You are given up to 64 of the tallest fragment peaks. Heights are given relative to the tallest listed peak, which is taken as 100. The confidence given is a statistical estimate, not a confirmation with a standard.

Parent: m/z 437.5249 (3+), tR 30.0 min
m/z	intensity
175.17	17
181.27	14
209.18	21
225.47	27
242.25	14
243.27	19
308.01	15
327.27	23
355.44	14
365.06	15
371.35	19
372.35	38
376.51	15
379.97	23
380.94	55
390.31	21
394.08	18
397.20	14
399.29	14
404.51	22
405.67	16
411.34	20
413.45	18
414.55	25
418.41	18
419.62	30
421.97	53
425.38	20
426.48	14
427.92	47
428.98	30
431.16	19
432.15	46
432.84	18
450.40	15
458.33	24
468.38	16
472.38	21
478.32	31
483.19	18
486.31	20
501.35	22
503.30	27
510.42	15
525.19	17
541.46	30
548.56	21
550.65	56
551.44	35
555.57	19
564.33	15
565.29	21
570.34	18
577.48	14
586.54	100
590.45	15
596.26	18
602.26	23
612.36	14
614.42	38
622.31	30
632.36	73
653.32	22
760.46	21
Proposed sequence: SRSFSGSTEEHS
Confidence in the match: 0.99
Elemental formula: C52H79N17O23; Monoisotopic mass: 1309.5535 Da; Explained intensity: 13%; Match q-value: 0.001; Protein match: Small glutamine-rich tetratricopeptide repeat-containing protein beta isoform X1 (SGTB, A0A6J0SSJ4); Position in protein: 441-452; Species: Pogona vitticeps; Precursor neutral mass: 1309.553 Da
Interpreted peaks:
| m/z | ion |
|---|---|
| 243.27 | y2 |
| 372.35 | y3 |
| 501.35 | y4 |
| 602.26 | y5 |
| 612.36 | y11^2 |
| 478.32 | b4 |
| 565.29 | b5 |
| 622.31 | b6 |
| 355.44 | b7^2 |

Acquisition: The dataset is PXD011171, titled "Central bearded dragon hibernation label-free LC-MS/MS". The sample material stems from Pogona vitticeps. The proteins underwent trypsin digestion. The instrument used was Orbitrap Fusion Lumos. Fragment m/z values are accurate only to about 0.5.